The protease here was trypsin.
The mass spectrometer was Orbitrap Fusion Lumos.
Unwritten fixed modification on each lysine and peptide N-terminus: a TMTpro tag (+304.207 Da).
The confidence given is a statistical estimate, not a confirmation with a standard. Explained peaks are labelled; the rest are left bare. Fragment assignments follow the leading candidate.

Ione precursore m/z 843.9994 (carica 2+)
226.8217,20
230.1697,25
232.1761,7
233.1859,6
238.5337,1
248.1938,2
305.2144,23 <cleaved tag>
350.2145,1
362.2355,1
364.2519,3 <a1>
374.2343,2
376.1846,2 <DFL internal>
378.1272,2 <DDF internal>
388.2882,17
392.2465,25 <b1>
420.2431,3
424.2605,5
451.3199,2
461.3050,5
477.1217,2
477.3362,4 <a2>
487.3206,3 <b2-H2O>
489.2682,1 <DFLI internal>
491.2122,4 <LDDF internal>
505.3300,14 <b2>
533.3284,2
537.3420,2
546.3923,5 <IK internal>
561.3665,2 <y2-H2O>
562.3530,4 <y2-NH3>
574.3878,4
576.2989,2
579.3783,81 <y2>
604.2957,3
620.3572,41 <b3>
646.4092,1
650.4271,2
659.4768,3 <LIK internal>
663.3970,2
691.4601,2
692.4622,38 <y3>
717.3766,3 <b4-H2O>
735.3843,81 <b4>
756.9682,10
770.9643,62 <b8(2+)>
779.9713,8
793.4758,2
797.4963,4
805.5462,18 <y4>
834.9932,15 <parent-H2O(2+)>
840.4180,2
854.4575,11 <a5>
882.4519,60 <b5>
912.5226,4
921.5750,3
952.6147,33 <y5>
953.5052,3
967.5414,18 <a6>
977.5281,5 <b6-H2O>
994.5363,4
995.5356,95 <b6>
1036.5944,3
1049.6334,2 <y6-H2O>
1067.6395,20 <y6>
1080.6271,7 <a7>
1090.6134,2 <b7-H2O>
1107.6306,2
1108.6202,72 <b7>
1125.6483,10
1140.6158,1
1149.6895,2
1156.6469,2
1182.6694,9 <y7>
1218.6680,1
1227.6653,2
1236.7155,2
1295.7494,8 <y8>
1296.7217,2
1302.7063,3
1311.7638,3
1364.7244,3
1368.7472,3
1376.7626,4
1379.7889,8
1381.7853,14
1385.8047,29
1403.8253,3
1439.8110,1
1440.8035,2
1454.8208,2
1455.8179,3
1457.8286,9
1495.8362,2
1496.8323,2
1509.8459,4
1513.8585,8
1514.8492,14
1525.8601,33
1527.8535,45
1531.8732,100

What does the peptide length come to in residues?
9 residues in total.

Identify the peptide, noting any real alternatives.
SLDDFLIKQ (prob. 99%)

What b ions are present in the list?
b1, b2, b3, b4, b5, b6, b7 and b8.

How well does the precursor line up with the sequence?
Referenced to the computed m/z of 843.9997, the error is -0.4 ppm.